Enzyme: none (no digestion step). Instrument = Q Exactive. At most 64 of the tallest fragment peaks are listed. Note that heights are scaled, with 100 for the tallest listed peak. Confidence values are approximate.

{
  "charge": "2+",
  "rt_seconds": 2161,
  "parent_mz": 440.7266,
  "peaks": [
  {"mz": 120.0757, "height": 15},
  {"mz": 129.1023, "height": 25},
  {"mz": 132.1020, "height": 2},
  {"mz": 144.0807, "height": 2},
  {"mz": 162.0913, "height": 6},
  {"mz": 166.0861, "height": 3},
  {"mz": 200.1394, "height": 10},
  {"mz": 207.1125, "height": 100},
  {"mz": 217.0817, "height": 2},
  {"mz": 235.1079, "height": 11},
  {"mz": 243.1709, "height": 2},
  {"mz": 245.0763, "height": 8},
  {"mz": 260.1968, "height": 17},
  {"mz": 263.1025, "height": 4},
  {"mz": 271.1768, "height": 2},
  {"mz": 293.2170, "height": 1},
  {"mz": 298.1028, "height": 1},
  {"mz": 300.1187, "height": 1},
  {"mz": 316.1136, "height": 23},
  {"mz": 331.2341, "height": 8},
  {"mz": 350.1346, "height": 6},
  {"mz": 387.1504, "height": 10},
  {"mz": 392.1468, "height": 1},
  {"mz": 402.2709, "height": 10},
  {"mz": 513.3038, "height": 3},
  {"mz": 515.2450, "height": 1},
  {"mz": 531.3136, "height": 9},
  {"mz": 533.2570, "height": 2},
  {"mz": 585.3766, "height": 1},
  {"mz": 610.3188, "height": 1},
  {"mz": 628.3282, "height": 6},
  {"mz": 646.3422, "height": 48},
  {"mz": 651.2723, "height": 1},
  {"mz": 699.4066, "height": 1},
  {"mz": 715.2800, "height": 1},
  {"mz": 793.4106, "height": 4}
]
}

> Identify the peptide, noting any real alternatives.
{"SFDEAAKI": "almost certain, 99%"}

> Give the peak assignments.
132.1020 [y1+], 200.1394 [int. AK], 207.1125 [a2+], 217.0817 [int. DE-CO], 235.1079 [b2+], 243.1709 [y2-NH3+], 245.0763 [int. DE], 260.1968 [y2+], 263.1025 [int. FD], 271.1768 [int. AAK], 298.1028 [int. DEA-H2O], 316.1136 [int. DEA], 331.2341 [y3+], 350.1346 [b3+], 387.1504 [int. DEAA], 392.1468 [int. FDE], 402.2709 [y4+], 513.3038 [y5-H2O+], 531.3136 [y5+], 628.3282 [y6-H2O+], 646.3422 [y6+], 793.4106 [y7+]

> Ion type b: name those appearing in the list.
b2 and b3.

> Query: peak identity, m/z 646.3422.
The peak at m/z 646.3422 comes from y6+, that is, the last 6 residues (DEAAKI), charge 1+.